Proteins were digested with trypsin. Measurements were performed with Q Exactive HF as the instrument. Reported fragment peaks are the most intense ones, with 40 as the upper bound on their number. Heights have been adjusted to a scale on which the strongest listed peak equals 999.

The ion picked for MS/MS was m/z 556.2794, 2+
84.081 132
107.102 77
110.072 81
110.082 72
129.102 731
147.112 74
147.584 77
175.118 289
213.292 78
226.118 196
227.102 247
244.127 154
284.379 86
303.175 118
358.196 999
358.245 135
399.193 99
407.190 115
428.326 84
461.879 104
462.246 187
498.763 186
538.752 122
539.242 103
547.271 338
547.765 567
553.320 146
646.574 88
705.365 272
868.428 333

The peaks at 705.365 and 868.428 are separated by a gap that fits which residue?
The distance between the peaks is 163.063, which fits the residue mass of tyrosine (Y), 163.063.

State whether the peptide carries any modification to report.
No.

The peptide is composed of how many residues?
8 residues in total.

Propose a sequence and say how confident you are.
DKYKDTWR (almost certain, 99%)

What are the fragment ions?
84.08 is immonium K-17, 175.12 is y1, 226.12 is b2-18, 227.10 is b2-17, 244.13 is b2, 407.19 is b3, 462.25 is y3, 498.76 is y7(2+), 547.27 is precursor-18(2+), 547.77 is precursor-17(2+), 705.37 is y5, 868.43 is y6

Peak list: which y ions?
y1, y3, y5, y6 and y7.

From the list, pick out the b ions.
b2 and b3.